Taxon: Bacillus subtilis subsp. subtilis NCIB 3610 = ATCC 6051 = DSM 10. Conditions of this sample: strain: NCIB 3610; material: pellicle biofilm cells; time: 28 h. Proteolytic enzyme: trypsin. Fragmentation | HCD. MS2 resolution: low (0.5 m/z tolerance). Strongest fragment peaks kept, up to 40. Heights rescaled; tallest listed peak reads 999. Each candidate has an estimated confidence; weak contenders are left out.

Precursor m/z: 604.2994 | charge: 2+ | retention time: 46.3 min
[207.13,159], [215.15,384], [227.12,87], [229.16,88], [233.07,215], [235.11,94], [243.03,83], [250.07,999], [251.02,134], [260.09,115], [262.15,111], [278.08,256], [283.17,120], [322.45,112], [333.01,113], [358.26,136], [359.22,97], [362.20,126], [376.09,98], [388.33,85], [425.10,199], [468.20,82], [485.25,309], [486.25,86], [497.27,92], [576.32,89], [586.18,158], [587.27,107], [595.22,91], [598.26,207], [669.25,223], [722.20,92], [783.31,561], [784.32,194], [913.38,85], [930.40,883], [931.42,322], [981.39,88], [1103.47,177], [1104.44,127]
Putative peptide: NYFNAIYFR [0.99]
Elemental formula: C59H78N14O14
Monoisotopic mass: 1206.5822 Da
Precursor mass error: +1.7 ppm
Intensity explained: 59%
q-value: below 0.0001
Protein match: Putative ring-cleaving dioxygenase MhqO (mhqO, P96693)
Residues: 249-257
Taxon: Bacillus subtilis
Precursor neutral mass: 1206.584 Da
Order taken from the database: N1-Y2, Y7-R9
Ions assigned: 250.07 -> a2 | 260.09 -> b2-H2O | 278.08 -> b2 | 425.10 -> b3 | 468.20 -> y3-NH3 | 485.25 -> y3 | 486.25 -> y3 iso1 | 595.22 -> precursor-H2O 2+ | 598.26 -> y4 | 669.25 -> y5 | 783.31 -> y6 | 784.32 -> y6 iso1 | 913.38 -> y7-NH3 | 930.40 -> y7 | 931.42 -> y7 iso1